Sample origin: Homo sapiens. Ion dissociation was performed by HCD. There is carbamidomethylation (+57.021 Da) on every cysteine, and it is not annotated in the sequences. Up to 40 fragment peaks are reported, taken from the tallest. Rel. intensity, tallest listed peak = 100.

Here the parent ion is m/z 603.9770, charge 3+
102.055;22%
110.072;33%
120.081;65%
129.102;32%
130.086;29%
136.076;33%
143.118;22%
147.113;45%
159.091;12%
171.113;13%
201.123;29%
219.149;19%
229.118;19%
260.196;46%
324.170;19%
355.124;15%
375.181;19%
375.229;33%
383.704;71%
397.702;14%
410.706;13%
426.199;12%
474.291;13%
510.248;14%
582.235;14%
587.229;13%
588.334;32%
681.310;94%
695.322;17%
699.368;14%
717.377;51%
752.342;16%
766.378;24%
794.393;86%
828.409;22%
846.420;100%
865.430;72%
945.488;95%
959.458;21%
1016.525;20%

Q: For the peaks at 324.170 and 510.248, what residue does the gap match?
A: The residue matching the gap of 186.078 is tryptophan (W), residue mass 186.079.

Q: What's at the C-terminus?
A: The residue is lysine (K).

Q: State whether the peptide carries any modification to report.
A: The answer is no.

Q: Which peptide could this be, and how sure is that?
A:
* VSHWGNIAVEENVDLK: confident

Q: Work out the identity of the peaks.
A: 102.06 is immonium E; 110.07 is immonium H; 129.10 is y1-H2O; 130.09 is y1-NH3; 143.12 is int AV-CO; 147.11 is y1; 159.09 is immonium W; 171.11 is int AV; 201.12 is int VE-CO; 229.12 is int VE; 260.20 is y2; 324.17 is b3; 397.70 is b7 2+; 474.29 is y4; 510.25 is b4; 588.33 is y5; 681.31 is b6; 699.37 is y6-H2O; 717.38 is y6; 794.39 is b7; 828.41 is y7-H2O; 846.42 is y7; 865.43 is b8; 945.49 is y8; 1016.53 is y9

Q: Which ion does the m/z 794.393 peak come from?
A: The peak at m/z 794.393 comes from b7, that is, the first 7 residues (VSHWGNI), charge 1+.